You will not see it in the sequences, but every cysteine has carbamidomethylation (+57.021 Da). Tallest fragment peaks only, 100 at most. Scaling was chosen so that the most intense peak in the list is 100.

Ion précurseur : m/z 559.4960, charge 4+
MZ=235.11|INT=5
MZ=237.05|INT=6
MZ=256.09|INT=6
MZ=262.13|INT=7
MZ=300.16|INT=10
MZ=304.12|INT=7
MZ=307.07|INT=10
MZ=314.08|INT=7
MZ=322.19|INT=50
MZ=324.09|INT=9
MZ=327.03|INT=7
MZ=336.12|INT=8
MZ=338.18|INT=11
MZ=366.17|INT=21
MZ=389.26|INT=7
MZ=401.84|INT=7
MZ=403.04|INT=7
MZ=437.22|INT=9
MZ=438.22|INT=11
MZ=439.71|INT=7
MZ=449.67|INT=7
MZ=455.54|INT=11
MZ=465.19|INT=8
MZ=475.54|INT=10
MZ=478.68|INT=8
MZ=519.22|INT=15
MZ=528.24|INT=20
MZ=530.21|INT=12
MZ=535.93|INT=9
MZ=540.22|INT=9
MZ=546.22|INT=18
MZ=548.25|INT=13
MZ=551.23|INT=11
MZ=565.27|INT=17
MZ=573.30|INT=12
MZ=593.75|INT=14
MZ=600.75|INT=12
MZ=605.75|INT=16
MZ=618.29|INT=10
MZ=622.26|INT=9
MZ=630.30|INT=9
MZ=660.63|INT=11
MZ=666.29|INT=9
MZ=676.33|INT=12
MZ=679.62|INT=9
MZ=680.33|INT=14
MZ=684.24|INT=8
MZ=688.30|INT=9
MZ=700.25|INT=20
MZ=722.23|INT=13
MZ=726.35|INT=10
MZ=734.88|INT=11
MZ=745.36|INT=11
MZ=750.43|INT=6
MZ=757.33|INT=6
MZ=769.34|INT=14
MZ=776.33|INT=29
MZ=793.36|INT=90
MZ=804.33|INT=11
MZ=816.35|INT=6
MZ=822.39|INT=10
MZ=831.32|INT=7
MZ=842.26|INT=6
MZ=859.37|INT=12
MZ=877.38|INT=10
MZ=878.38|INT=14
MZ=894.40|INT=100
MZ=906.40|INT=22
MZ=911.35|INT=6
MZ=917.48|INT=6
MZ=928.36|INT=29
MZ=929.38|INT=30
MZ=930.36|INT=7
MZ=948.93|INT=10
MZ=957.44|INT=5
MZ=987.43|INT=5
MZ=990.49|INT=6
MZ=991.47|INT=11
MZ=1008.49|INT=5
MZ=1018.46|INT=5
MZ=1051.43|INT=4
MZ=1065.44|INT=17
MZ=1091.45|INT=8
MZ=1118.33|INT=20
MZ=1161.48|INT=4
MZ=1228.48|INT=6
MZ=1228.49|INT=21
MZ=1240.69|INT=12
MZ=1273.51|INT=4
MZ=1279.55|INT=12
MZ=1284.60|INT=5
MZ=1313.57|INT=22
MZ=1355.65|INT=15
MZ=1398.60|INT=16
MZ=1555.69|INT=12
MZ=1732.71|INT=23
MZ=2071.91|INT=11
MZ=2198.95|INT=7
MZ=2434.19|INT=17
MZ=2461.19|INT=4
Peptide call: YCCEHLLDHITNNQDFR
Est. probability: 0.99
Other possibilities: nothing close
Modifications: only the fixed ones
Elemental formula: C94H139N29O31S2
Monoisotopic mass: 2233.9633 Da
Precursor error: -3.8 ppm
Share of listed intensity explained: 33%
Neutral mass: 2233.955 Da
Fragment annotation: 322.19 y2+, 437.22 y3+, 540.22 int(CEHL), 546.22 b8++, 548.25 y4-NH3+, 565.27 y4+, 605.75 b9-H2O++, 630.30 y10++, 734.88 y12-NH3++, 776.33 y6-NH3+, 793.36 y6+, 877.38 y7-NH3+, 894.40 y7+, 1091.45 b8+, 1228.49 b9+, 1355.65 y11-NH3+, 2071.91 y16+

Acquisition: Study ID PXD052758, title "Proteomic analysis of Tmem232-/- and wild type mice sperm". Source organism: Mus musculus. The sample: material: sperm from caudal epididymis; time: 8 weeks old; multiplexed genotypes: Tmem232 knockout and wild type. Digestion: trypsin. Instrument: timsTOF Pro. Charge deconvolution was applied to those fragments whose charge was readable.